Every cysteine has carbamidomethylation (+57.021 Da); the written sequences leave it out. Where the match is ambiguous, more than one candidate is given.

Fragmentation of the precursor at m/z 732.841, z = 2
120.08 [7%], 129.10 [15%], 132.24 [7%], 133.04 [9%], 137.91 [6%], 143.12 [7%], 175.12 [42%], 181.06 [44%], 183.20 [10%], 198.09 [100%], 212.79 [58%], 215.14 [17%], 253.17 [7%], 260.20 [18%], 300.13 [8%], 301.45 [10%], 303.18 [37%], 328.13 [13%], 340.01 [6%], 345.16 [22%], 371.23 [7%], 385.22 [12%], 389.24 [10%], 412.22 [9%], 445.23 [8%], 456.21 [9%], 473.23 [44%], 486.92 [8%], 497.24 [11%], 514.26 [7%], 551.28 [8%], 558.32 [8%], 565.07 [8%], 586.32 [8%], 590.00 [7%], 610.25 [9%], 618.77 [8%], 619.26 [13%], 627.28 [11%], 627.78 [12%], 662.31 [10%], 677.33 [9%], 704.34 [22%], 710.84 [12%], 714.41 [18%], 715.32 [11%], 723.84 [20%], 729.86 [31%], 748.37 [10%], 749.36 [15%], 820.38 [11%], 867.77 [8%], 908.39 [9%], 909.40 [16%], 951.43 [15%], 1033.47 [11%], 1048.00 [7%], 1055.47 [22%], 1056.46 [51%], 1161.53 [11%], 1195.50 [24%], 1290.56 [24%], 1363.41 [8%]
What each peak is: y1 175.12, y5 662.31, y7 820.38, y8 951.43, y10 1195.50, b3 385.22, b4 514.26, b9 1033.47, b10 1161.53, b11 1290.56, b2-NH3 253.17, b4-NH3 497.24, parent-H2O 2+ 723.84
Candidate: IRDEMASTEQER
How sure: very high
Alternatives: nothing close
Formula: C57H97N19O24S; Share of listed intensity explained: 20%; Backbone bonds with an ion: 8 of 11; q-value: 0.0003

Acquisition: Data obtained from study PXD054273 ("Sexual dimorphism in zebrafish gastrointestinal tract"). Taxon: Danio rerio. Recorded for this sample: material: gastrointestinal tract. The digestion used trypsin. Acquisition: HCD on Q Exactive HF.